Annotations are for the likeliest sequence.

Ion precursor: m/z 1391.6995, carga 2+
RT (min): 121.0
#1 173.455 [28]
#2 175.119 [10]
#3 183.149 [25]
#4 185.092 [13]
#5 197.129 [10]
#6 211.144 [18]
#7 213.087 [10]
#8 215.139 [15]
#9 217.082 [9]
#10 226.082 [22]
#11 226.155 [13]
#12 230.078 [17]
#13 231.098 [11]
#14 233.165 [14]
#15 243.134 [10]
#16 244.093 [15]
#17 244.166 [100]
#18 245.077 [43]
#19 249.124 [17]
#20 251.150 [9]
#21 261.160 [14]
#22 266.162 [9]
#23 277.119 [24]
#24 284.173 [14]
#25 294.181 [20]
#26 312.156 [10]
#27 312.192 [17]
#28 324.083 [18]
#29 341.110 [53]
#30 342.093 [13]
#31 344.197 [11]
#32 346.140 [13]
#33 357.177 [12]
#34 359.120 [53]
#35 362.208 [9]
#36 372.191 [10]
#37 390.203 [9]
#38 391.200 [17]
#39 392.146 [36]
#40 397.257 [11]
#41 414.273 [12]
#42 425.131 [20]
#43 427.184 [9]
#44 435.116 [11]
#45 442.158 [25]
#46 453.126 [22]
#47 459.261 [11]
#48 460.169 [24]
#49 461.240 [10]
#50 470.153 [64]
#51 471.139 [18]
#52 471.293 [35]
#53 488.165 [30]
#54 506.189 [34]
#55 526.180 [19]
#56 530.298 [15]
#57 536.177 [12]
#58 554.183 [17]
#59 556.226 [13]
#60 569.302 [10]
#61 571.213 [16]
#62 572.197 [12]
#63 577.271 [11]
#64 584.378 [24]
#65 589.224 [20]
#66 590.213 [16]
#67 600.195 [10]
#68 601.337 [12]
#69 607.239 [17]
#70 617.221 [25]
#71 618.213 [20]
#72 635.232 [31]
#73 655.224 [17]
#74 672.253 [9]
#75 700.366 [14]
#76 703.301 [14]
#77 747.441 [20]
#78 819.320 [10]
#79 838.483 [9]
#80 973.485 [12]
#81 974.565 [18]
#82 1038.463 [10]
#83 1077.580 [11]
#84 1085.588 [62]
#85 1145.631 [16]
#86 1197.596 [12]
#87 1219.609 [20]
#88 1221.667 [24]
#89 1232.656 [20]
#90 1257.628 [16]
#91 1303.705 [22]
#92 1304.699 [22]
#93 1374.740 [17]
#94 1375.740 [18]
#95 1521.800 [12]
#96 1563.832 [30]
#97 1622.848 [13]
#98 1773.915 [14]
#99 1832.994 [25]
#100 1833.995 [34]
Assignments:
* 244.166 = y2 +PK
* 414.273 = y4 +GI
* 471.293 = y5 +G
* 584.378 = y6 +L
* 747.441 = y7 +Y
* 974.565 = y10 +GGL
* 1145.631 = y12 +GN
* 1232.656 = y13 +S
* 1303.705 = y14 +A
* 1374.740 = y15 +A
* 1521.800 = y16 +F
* 1622.848 = y17 +T
* 1832.994 = y19 +PI
* 244.093 = b2 +EN
* 359.120 = b3 +D
* 488.165 = b4 +E
* 635.232 = b5 +F
* 226.155 = y2-H2O
* 226.082 = b2-H2O
* 341.110 = b3-H2O
* 342.093 = b3-NH3
* 470.153 = b4-H2O
* 471.139 = b4-NH3
* 617.221 = b5-H2O
* 460.169 = a4
* 607.239 = a5
* 294.181 = int. TPI-H2O
* 312.192 = int. TPI
* 344.197 = int. FIT-H2O
* 362.208 = int. FIT
* 372.191 = int. EFI-H2O
* 390.203 = int. EFI
* 391.200 = int. TFAA
* 392.146 = int. DEF
* 459.261 = int. PITF
* 506.189 = int. NDEF
* 530.298 = int. PITFA
* 601.337 = int. PITFAA
* 1304.699 = y14 iso1
* 1375.740 = y15 iso1
* 1833.995 = y19 iso1
Plausible peptides:
- ENDEFITTPITFAASGNGGLYLGGIPK	99%
Calculated monoisotopic mass: 2781.3861 Da
Precursor error: -0.6 ppm
Matched intensity: 51%
Bonds covered: 17 of 26
Protein match: UDP-4-keto-6-deoxy-N-acetylglucosamine 4-aminotransferase (pseC, D5RFF7)
Organism: Fusobacterium nucleatum
Precursor neutral mass: 2781.384 Da
Stretches of unproven order: E1-N2, I6-T8, P9-I10, G16-N17, G18-L20, G24-I25, P26-K27

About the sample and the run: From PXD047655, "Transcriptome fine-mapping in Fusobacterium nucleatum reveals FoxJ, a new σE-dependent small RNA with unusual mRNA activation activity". The biological material was derived from Fusobacterium nucleatum subsp. nucleatum ATCC 23726. Recorded for this sample: strain: ATCC 23726; material: cells; genome: NZ_CP028109.1. Digestion enzyme: trypsin. Instrument and fragmentation method: Orbitrap Fusion, HCD.